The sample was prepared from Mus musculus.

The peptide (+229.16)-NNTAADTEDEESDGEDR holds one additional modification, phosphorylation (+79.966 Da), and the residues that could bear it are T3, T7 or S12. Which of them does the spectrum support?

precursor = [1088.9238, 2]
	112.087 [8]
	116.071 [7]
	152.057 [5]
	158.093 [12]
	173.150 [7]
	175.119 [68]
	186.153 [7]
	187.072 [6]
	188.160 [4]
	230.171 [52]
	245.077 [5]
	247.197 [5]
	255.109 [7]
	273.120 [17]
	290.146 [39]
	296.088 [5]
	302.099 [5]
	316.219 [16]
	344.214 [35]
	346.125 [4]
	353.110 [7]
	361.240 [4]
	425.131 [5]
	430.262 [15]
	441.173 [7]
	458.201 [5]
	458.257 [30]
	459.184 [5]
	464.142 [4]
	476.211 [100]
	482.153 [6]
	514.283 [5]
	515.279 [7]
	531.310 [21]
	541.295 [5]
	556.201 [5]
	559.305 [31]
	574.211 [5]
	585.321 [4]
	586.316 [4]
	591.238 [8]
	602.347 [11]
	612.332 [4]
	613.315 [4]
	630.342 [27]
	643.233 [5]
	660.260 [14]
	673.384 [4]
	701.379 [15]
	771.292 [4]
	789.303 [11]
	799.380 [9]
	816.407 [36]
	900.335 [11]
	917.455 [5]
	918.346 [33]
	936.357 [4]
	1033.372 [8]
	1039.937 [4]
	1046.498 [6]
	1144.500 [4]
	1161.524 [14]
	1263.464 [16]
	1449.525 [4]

Judged by b7 at 917.455, b8 at 1046.498 and b9 at 1161.524, the fit is to S12 and not to T7. It is S12, and not T3, that fits b3 at 559.305, b4 at 630.342 and b6 at 816.407. The site is S12: (+229.16)-NNTAADTEDEES(+79.97)DGEDR.

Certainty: 0.99
Interpreted peaks: y4 (476.211) | y1 (175.119) | whole tag (230.171) | y2 (290.146) | b6 (816.407) | b1 (344.214) | y8-H3PO4 (918.346) | b3 (559.305) | b2 (458.257) | b4 (630.342) | a3 (531.310) | y2-NH3 (273.120) | y11-H3PO4 (1263.464) | a1 (316.219) | a2 (430.262) | b5 (701.379) | y6-H3PO4 (660.260) | b9 (1161.524) | y1-NH3 (158.093) | a4 (602.347) | y7-H3PO4 (789.303) | b6-NH3 (799.380) | y5 (591.238) | immonium R-NH3 (112.087) | y9-H3PO4 (1033.372) | b8 (1046.498) | int(AD) (187.072) | int(ED) (245.077) | y4-NH3 (459.184) | b7 (917.455) | int(DGE) (302.099) | b3-H2O (541.295) | y4-H2O (458.201) | y5-NH3 (574.211) | b9-NH3 (1144.500) | b4-H2O (612.332) | a5 (673.384) | int(DTE) (346.125) | prec-H3PO4^2 (1039.937) | b4-NH3 (613.315) | y13-H3PO4 (1449.525)